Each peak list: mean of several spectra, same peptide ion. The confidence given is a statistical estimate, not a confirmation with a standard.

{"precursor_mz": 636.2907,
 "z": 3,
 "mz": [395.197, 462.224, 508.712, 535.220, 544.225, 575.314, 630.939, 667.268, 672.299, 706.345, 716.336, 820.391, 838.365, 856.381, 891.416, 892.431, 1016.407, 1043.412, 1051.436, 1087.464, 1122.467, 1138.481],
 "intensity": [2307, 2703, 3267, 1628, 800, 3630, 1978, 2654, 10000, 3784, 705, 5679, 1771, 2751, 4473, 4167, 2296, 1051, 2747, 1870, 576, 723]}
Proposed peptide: SAVHNYPSC(cam)ANMIWEK
Confidence: 99%
Close rivals: none found
Mods: carbamidomethylation on C9; Formula: C83H123N23O25S2; Intensity explained: 89%; Bond coverage: 9 of 15; Residues the ladder does not order: S1-H4, N5-Y6, W14-K16
Fragment annotation:
* 462.224 = y3
* 575.314 = y4
* 706.345 = y5
* 820.391 = y6
* 891.416 = y7
* 1051.436 = y8
* 1138.481 = y9
* 395.197 = b4
* 672.299 = b6
* 856.381 = b8
* 1016.407 = b9
* 508.712 = b9++
* 1087.464 = b10
* 544.225 = b10++
* 838.365 = b8-H2O
* 535.220 = b10-H2O++
* 892.431 = y7 13C

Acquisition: The analysed material came from Zea mays. Peptides were fragmented with CID.